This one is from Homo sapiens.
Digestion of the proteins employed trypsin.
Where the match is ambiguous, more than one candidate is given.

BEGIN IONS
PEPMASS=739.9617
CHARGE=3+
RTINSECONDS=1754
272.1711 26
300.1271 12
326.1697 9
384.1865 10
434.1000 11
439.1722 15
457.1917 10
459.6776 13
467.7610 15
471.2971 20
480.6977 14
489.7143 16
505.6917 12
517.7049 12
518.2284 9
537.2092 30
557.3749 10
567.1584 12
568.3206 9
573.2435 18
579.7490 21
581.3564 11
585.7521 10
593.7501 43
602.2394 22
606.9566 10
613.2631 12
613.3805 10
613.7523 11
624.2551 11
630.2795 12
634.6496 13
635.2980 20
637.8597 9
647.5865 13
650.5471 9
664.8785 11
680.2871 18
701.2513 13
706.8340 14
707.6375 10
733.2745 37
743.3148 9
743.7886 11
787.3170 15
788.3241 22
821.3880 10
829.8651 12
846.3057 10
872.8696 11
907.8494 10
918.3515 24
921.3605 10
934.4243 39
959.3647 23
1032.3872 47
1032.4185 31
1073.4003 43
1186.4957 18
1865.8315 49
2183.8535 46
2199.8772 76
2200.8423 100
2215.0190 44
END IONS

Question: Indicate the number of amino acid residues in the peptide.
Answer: 21 residues.

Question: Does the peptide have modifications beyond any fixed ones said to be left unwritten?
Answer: Yes, the peptide bears phosphorylation on S19.

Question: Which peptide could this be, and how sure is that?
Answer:
1) HSMGPGGYGDNLGGGQMYS(ph)PR (confident)

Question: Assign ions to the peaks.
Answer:
272.1711,y2
300.1271,GGGQ internal
439.1722,y3
459.6776,y7++
537.2092,b11++
573.2435,y10++
593.7501,b12++
602.2394,y4
613.2631,b13-H2O++
613.7523,b13-NH3++
624.2551,b7
635.2980,y5-H3PO4
733.2745,y5
743.3148,b16++
787.3170,b8
918.3515,y7
934.4243,y9-H3PO4
959.3647,b10
1032.3872,y9
1073.4003,b11
1186.4957,b12